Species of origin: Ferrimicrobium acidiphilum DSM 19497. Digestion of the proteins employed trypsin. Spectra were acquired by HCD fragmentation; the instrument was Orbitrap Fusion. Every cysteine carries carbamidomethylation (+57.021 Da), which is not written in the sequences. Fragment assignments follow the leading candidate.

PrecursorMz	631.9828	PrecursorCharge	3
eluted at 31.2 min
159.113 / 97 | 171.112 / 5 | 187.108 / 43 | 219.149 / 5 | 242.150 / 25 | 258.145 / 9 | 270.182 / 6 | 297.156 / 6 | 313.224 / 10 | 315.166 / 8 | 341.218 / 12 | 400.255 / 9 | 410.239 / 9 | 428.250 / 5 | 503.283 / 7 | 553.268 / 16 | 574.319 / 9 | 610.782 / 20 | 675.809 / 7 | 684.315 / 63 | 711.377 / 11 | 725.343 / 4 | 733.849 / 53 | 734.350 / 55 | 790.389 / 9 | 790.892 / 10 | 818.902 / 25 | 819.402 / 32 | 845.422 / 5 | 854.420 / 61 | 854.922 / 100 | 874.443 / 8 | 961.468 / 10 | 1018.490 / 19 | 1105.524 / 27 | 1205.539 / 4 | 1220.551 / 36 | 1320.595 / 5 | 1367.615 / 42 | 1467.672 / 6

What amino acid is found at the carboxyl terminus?
K = lysine.

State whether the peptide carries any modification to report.
No reportable modification.

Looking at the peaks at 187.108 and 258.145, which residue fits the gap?
The gap is 71.037, which matches alanine (A), residue mass 71.037.

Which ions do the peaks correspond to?
159.113 = a2; 171.112 = int VA; 187.108 = b2; 242.150 = int AGL; 258.145 = b3; 270.182 = int GLV; 297.156 = b4-H2O; 315.166 = b4; 341.218 = int VAGL; 400.255 = a5; 410.239 = b5-H2O; 428.250 = b5; 503.283 = y4; 553.268 = y10++; 574.319 = y5; 610.782 = y11++; 684.315 = y12++; 711.377 = y6; 725.343 = y13-NH3++; 733.849 = y13++; 734.350 = y13++ M+1; 790.389 = y14++; 790.892 = y14++ M+1; 818.902 = y15++; 819.402 = y15++ M+1; 845.422 = y16-H2O++; 854.420 = y16++; 854.922 = y16++ M+1; 874.443 = y7; 961.468 = y8; 1018.490 = y9; 1105.524 = y10; 1220.551 = y11; 1367.615 = y12

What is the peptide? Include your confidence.
SVAGLVFDSGSYHANLEK [secure, 99%]

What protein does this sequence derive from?
Carbon monoxide dehydrogenase large chain (cutL1, A0A0D8FW69), residues 416 to 433.